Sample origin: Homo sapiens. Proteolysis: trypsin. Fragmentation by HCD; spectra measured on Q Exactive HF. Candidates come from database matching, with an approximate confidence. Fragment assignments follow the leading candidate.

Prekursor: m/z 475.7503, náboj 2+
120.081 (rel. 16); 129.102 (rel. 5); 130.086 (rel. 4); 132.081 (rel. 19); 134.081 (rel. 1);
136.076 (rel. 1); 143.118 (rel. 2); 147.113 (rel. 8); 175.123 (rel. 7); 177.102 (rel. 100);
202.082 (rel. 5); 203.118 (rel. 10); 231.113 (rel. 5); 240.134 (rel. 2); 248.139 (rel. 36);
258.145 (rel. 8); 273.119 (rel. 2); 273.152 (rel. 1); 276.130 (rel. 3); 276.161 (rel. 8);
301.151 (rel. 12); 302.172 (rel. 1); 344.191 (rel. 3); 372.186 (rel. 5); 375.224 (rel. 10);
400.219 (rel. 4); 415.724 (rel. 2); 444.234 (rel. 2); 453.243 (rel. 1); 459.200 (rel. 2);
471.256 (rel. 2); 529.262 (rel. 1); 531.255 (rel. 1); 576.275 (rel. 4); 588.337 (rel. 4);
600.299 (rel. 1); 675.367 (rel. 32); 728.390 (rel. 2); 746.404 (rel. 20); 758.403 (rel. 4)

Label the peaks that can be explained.
177.102 (a1); 248.139 (a2); 675.367 (y6); 746.404 (y7); 120.081 (imm. F); 301.151 (int(SNV)); 375.224 (y3); 147.113 (y1); 258.145 (y2-H2O); 129.102 (y1-H2O); 372.186 (int(ASNV)); 202.082 (int(SN)); 130.086 (y1-NH3); 400.219 (int(SNVV)); 576.275 (b5); 588.337 (y5); 728.390 (y7-H2O); 273.119 (int(ASN)); 459.200 (b4-H2O)

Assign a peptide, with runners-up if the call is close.
#1 (cam)-FASNVVEK, probability 0.90

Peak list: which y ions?
y1, y3, y5, y6 and y7.

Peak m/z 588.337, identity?
The ion at m/z 588.337 is y5, corresponding to the last 5 residues (NVVEK), charge 1+.

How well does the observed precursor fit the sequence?
m/z (calc) = 475.7507; error = -0.9 ppm.